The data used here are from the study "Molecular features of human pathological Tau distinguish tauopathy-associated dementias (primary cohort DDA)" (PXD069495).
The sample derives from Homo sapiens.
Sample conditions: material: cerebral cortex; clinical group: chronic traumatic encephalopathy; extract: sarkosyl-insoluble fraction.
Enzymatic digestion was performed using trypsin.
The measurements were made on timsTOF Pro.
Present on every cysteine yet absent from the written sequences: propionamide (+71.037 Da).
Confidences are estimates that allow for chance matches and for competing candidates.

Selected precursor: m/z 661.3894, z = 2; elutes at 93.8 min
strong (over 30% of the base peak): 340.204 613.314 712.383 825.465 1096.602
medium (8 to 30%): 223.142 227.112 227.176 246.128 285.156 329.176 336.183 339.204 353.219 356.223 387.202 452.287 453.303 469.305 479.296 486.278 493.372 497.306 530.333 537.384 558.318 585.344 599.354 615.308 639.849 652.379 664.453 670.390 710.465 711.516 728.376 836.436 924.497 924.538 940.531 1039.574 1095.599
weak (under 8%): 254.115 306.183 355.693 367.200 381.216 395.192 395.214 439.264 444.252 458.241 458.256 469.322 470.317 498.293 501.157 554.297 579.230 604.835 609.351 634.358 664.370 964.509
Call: LLGNVLVCVLAH
Confidence: confident
Modified residues: only the fixed ones
Formula: C60H104N16O15S
Theoretical neutral mass: 1320.7588 Da
Precursor mass error: +4.1 ppm
Cleavages seen: 9 of 11
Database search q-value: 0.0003
Protein match: Hemoglobin subunit beta (HBB, P68871)
Protein's organism: Homo sapiens
Measured neutral mass: 1320.764 Da
Peptide ends: one end was not made by the enzyme
Interpreted peaks: y2 = 227.112, y3 = 340.204, y4 = 439.264, y5 = 613.314, y6 = 712.383, y7 = 825.465, y8 = 924.538, y10 = 1095.599, y11 2+ = 604.835, b2 = 227.176, b5 = 497.306, b4-NH3 = 381.216, b5-H2O = 479.296, precursor-H2O 2+ = 652.379, internal-LGN = 285.156, internal-CVLA = 458.241, internal-VLVC = 486.278, y10 isotope = 1096.602